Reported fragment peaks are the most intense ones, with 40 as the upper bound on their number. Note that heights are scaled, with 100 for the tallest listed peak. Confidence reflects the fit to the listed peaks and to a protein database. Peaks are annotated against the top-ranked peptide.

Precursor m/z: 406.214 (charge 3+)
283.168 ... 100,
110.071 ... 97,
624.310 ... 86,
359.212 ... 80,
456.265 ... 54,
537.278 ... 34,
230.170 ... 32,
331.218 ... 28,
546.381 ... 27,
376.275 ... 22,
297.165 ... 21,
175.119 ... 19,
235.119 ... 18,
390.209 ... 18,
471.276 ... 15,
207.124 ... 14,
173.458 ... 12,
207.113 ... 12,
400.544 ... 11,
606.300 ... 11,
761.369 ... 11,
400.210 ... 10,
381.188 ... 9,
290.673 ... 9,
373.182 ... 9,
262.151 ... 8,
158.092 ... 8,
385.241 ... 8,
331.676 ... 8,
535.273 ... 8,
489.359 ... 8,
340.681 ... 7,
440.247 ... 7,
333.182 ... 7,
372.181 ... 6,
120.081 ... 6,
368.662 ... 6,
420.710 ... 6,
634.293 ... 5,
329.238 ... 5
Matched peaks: {"110.07": "imm H", "120.08": "imm F", "158.09": "y1-NH3+", "175.12": "y1+", "207.12": "int. PH-CO", "230.17": "intact tag", "235.12": "int. PH", "262.15": "y2+", "297.17": "b3++", "331.22": "a1+", "331.68": "b4-H2O++", "340.68": "b4++", "359.21": "b1+", "372.18": "y6-H2O++", "373.18": "y3-NH3+", "381.19": "y6++", "390.21": "y3+", "400.21": "precursor-H2O+++", "400.54": "precursor-H2O+++ isotope", "420.71": "y7-H2O++", "456.27": "b2+", "537.28": "y4+", "606.30": "y5-H2O+", "624.31": "y5+", "761.37": "y6+"}
Top candidate: [+229.1629]-EPHSFQSR
Confidence: 99%
PTMs: a TMT 6/10/11-plex tag on the N-terminus
Formula: C50[13C]4H82N15[15N]O16
Theoretical neutral mass: 1215.6199 Da
Bonds covered: 7 of 7
Organism: Homo sapiens
Neutral mass: 1215.620 Da
Order taken from the database: none

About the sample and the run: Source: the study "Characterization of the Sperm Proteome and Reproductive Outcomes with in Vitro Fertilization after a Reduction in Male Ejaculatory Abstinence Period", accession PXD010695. Organism of origin: Homo sapiens. The sample: material: sperm from semen; clinical group: normal. The protein sample was treated with trypsin for digestion. Acquisition: HCD on Orbitrap Fusion.